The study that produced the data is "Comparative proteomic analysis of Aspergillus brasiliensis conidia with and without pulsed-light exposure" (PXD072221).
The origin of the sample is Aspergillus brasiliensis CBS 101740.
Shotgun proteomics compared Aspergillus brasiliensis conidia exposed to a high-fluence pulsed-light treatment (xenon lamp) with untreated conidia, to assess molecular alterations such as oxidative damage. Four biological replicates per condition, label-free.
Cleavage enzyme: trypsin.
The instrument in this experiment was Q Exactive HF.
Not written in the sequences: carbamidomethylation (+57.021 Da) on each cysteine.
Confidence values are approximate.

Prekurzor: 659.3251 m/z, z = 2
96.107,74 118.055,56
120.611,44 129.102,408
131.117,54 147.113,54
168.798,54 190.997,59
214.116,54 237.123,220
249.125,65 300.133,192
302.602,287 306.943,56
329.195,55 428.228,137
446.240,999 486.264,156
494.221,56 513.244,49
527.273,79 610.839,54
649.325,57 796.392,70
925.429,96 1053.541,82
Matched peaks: 129.10 y1-H2O; 147.11 y1; 237.12 a2; 486.26 y5; 513.24 b8-H2O++; 527.27 y9++; 649.33 y6; 796.39 y7; 925.43 y8; 1053.54 y9
Peptide: TYKEFYPNGAK
Reliability: firm
Mods: none | Calculated monoisotopic mass: 1316.6401 Da | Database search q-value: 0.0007 | Protein: Aldehyde dehydrogenase (ASPBRDRAFT_455429, A0A1L9USB8)